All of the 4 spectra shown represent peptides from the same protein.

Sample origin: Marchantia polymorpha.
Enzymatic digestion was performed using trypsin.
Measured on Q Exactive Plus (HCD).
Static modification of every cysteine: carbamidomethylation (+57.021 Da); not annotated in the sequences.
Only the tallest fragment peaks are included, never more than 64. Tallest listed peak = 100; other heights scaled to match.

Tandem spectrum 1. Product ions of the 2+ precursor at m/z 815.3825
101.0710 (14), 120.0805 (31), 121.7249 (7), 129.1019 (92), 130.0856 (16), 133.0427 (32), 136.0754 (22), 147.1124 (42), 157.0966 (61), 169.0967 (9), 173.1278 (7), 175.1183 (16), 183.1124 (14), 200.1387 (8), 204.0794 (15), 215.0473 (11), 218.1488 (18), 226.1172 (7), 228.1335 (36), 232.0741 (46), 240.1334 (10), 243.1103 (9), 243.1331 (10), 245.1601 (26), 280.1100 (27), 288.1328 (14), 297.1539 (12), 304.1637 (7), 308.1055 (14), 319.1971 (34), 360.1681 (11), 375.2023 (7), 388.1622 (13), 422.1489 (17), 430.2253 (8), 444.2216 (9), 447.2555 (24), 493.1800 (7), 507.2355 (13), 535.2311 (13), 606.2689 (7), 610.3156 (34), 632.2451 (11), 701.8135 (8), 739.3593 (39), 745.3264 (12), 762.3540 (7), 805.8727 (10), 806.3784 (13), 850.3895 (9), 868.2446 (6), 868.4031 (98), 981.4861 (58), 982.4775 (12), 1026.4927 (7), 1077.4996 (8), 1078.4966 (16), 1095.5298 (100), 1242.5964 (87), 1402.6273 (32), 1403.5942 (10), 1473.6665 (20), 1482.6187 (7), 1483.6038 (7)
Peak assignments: 1095.5298 is y9, 868.4031 is y7, 129.1019 is a2, 1242.5964 is y10, 157.0966 is b2, 981.4861 is y8, 232.0741 is int(AC), 147.1124 is y1, 739.3593 is y6, 228.1335 is b3, 610.3156 is y5, 319.1971 is y3, 1402.6273 is y11, 133.0427 is Imm-C(cam), 120.0805 is Imm-F, 280.1100 is int(CF-CO), 447.2555 is y4, 136.0754 is Imm-Y, 1473.6665 is y12, 218.1488 is y2, 422.1489 is int(CFN), 130.0856 is y1-NH3, 1078.4966 is y9-NH3, 204.0794 is int(AC-CO), 308.1055 is int(CF), 101.0710 is Imm-Q, 388.1622 is b4, 507.2355 is a5, 535.2311 is b5, 806.3784 is p-H2O^2+, 745.3264 is b7-NH3, 632.2451 is b6-NH3, 360.1681 is a4, 243.1331 is int(LE), 850.3895 is y7-H2O, 701.8135 is y11^2+, 200.1387 is a3, 430.2253 is y4-NH3, 375.2023 is int(FNL), 762.3540 is b7
Sequences that fit: {"GVACFNLEEYQTAK": "very high"}

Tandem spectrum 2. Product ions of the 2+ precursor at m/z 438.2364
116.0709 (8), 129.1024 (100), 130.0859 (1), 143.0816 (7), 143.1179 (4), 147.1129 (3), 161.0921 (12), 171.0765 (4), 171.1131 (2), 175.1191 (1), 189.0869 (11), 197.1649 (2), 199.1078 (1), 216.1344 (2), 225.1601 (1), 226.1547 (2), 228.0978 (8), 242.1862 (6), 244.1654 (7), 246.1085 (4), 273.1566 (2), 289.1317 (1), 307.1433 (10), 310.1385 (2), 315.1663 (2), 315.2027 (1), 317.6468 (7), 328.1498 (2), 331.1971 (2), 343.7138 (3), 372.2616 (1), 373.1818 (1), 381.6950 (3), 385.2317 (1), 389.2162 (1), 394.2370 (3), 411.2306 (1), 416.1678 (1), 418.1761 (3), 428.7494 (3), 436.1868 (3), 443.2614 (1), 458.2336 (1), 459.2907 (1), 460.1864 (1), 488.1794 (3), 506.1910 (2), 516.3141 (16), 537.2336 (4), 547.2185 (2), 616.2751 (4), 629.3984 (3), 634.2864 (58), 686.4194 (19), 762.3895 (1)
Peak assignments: 129.1024 is y1-H2O, 634.2864 is y5, 307.1433 is y2, 317.6468 is y5^2+, 242.1862 is b2, 616.2751 is y5-H2O, 537.2336 is y4, 381.6950 is y6^2+, 488.1794 is int(PTEC), 418.1761 is y3-H2O, 436.1868 is y3, 147.1129 is y1, 328.1498 is int(PTE), 310.1385 is int(PTE-H2O), 289.1317 is y2-H2O, 373.1818 is y6-NH3^2+, 130.0859 is y1-NH3, 225.1601 is b2-NH3
Sequences that fit: {"IKPTECK": "very high"}
Likely interfering peptide: STGLGSKPK, 2+, precursor 437.75. Ions: 189.0869 is b2, 244.1654 is y2, 246.1085 is b3, 372.2616 is y3, 459.2907 is y4, 516.3141 is y5, 629.3984 is y6, 686.4194 is y7

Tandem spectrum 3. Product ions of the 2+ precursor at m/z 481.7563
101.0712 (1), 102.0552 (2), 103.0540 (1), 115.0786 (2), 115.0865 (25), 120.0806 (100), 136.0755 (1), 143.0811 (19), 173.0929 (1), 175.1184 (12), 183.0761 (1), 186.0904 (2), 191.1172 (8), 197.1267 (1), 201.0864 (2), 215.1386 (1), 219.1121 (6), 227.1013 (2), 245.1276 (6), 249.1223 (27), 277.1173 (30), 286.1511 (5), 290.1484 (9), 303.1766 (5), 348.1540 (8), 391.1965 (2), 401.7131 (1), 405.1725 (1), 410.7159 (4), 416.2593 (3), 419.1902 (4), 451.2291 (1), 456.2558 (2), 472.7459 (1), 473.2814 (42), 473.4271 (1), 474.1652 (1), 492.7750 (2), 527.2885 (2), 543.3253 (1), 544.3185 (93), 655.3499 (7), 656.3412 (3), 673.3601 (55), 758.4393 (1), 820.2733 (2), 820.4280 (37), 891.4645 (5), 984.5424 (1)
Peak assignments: 120.0806 is Imm-F, 544.3185 is y5, 673.3601 is y6, 473.2814 is y4, 820.4280 is y7, 277.1173 is int(FE), 249.1223 is int(FE-CO), 115.0865 is a2, 143.0811 is b2, 175.1184 is y1, 290.1484 is b3, 348.1540 is int(AFE), 191.1172 is int(AF-CO), 655.3499 is y6-H2O, 219.1121 is int(AF), 303.1766 is y2, 891.4645 is y8, 286.1511 is y2-NH3, 410.7159 is y7^2+, 419.1902 is b4, 416.2593 is y3, 102.0552 is Imm-E, 391.1965 is a4, 527.2885 is y5-NH3, 201.0864 is int(EA), 456.2558 is y4-NH3, 183.0761 is int(EA-H2O), 472.7459 is p-H2O^2+, 173.0929 is int(EA-CO), 405.1725 is int(FEAG), 401.7131 is y7-H2O^2+, 101.0712 is Imm-Q
Sequences that fit: {"AAFEAGLQR": "very high"}

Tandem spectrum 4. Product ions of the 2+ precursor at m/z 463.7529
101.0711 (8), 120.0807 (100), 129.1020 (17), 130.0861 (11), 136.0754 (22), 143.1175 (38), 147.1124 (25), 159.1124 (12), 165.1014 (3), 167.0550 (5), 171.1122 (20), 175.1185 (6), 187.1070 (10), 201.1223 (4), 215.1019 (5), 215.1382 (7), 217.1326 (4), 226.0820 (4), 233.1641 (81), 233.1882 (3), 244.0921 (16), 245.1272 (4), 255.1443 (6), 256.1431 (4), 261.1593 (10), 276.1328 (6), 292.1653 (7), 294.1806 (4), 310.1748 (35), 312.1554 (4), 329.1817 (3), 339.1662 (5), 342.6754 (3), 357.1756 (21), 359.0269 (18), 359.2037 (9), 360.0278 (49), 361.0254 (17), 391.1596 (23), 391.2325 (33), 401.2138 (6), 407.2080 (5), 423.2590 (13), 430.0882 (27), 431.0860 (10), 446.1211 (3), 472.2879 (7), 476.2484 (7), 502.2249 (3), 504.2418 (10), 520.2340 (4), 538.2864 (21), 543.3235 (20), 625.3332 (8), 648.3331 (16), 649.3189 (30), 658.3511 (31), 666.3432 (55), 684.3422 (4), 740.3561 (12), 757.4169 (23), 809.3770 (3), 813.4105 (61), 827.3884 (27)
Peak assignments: 120.0807 is Imm-F, 233.1641 is a2, 813.4105 is y6, 666.3432 is y5, 310.1748 is y2, 649.3189 is y5-NH3, 147.1124 is y1, 391.1596 is int(FQD), 136.0754 is Imm-Y, 538.2864 is y4, 357.1756 is int(QDI), 129.1020 is y1-H2O, 648.3331 is y5-H2O, 244.0921 is int(QD), 423.2590 is y3, 130.0861 is y1-NH3, 504.2418 is b4, 261.1593 is b2, 101.0711 is Imm-Q, 476.2484 is a4, 292.1653 is y2-H2O, 276.1328 is int(FQ), 407.2080 is y6^2+
Sequences that fit: {"LFQDIYK": "very high"}
Likely interfering peptide: GIVDALSPR, 2+, precursor 464.27. Ions: 171.1122 is b2, 175.1185 is y1, 359.2037 is y3, 472.2879 is y4, 543.3235 is y5, 658.3511 is y6, 757.4169 is y7

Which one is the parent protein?
Uncharacterized protein (AXG93_3017s1510, A0A176WGM4).

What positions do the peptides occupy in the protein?
GVACFNLEEYQTAK (77-90), AAFEAGLQR (91-99), IKPTECK (237-243), LFQDIYK (323-329).

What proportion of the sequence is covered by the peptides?
10% of the sequence (37 out of 378 residues).